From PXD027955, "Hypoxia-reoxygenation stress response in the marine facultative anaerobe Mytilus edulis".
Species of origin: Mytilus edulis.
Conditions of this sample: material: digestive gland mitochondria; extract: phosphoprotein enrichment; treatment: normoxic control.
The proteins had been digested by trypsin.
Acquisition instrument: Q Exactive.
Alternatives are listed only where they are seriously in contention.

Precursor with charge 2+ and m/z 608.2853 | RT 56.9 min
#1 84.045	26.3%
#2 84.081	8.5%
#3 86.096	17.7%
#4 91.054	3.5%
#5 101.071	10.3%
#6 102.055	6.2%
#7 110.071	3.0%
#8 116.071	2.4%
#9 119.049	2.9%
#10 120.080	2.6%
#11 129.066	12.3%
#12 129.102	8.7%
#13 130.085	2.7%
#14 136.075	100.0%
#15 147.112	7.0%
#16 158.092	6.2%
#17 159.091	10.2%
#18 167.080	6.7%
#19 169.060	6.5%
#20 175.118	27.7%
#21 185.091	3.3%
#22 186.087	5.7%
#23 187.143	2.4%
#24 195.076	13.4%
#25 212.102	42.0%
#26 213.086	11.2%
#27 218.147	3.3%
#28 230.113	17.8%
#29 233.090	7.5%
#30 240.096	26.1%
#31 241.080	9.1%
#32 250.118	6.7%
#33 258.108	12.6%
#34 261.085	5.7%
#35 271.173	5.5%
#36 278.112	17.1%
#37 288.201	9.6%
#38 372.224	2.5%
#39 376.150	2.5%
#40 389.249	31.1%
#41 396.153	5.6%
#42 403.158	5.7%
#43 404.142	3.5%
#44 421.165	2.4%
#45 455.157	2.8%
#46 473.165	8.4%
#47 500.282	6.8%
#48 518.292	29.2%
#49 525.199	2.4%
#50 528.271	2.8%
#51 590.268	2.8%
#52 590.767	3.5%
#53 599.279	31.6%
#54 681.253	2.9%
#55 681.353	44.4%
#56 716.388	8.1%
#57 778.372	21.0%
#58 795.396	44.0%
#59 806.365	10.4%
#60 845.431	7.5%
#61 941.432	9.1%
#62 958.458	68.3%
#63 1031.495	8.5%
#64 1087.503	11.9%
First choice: QEYNYETLR
How sure: 99%
Modifications: none | Formula: C53H78N14O19 | Precursor mass error: -0.6 ppm | Share of listed intensity explained: 72% | Bond coverage: 8 of 8 | Protein match: Calcium uniporter protein (MEDL_48764, A0A8S3TRA9) | Position in protein: 161-169 | Observed mass: 1214.556 Da | Residues whose order the peaks leave open: none
Assigned peaks: 84.045 imm(E-18), 86.096 imm(L/I), 101.071 a1, 102.055 imm(E), 136.075 imm(Y), 158.092 y1-17, 175.118 y1, 230.113 a2, 240.096 b2-18, 241.080 b2-17, 250.118 internal-YN-28, 258.108 b2, 271.173 y2-17, 278.112 internal-YN, 288.201 y2, 372.224 y3-17, 389.249 y3, 403.158 b3-18, 404.142 b3-17, 421.165 b3, 500.282 y4-18, 518.292 y4, 599.279 prec-18^2, 681.253 b5-17, 681.353 y5, 778.372 y6-17, 795.396 y6, 941.432 y7-17, 958.458 y7, 1087.503 y8